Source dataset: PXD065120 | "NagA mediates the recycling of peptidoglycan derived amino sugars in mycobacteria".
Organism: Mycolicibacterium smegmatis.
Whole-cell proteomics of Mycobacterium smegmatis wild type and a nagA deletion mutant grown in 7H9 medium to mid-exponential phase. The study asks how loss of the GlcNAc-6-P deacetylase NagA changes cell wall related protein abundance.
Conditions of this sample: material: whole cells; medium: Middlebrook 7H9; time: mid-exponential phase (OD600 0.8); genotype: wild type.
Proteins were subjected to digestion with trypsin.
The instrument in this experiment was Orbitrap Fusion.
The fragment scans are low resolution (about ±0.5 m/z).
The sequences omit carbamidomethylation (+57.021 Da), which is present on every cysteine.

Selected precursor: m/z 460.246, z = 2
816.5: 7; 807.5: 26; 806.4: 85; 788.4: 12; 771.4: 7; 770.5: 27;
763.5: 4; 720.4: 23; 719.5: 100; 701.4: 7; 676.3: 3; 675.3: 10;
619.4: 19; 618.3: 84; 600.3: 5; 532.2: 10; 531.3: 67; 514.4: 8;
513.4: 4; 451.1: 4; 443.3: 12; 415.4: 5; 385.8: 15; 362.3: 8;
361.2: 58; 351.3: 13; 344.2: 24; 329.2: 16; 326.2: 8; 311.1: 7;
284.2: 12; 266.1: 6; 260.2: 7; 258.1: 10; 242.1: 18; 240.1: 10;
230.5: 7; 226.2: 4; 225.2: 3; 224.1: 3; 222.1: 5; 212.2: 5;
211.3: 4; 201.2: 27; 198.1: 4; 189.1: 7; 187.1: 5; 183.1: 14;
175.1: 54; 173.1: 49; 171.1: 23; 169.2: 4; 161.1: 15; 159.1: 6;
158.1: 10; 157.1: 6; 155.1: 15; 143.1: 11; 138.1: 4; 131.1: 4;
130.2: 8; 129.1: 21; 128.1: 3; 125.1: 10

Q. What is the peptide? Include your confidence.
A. {"LSTSAVGER": "99%"}

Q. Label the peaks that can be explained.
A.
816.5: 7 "?"; 807.5: 26 "y8 isotope"; 806.4: 85 "y8"; 788.4: 12 "y8-H2O"; 771.4: 7 "?"; 770.5: 27 "?";
763.5: 4 "?"; 720.4: 23 "y7 isotope"; 719.5: 100 "y7"; 701.4: 7 "y7-H2O"; 676.3: 3 "?"; 675.3: 10 "?";
619.4: 19 "y6 isotope"; 618.3: 84 "y6"; 600.3: 5 "y6-H2O"; 532.2: 10 "y5 isotope"; 531.3: 67 "y5"; 514.4: 8 "?";
513.4: 4 "y5-H2O"; 451.1: 4 "?"; 443.3: 12 "y4-NH3"; 415.4: 5 "?"; 385.8: 15 "?"; 362.3: 8 "y3 isotope";
361.2: 58 "y3"; 351.3: 13 "?"; 344.2: 24 "y3-NH3"; 329.2: 16 "?"; 326.2: 8 "?"; 311.1: 7 "?";
284.2: 12 "b3-H2O"; 266.1: 6 "y5^2+"; 260.2: 7 "?"; 258.1: 10 "?"; 242.1: 18 "?"; 240.1: 10 "?";
230.5: 7 "?"; 226.2: 4 "?"; 225.2: 3 "?"; 224.1: 3 "?"; 222.1: 5 "?"; 212.2: 5 "?";
211.3: 4 "?"; 201.2: 27 "b2"; 198.1: 4 "?"; 189.1: 7 "?"; 187.1: 5 "?"; 183.1: 14 "b2-H2O";
175.1: 54 "y1"; 173.1: 49 "a2"; 171.1: 23 "?"; 169.2: 4 "?"; 161.1: 15 "?"; 159.1: 6 "?";
158.1: 10 "y1-NH3"; 157.1: 6 "y1-H2O"; 155.1: 15 "?"; 143.1: 11 "?"; 138.1: 4 "?"; 131.1: 4 "?";
130.2: 8 "?"; 129.1: 21 "?"; 128.1: 3 "?"; 125.1: 10 "?"

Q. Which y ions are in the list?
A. y1, y3, y5, y6, y7 and y8.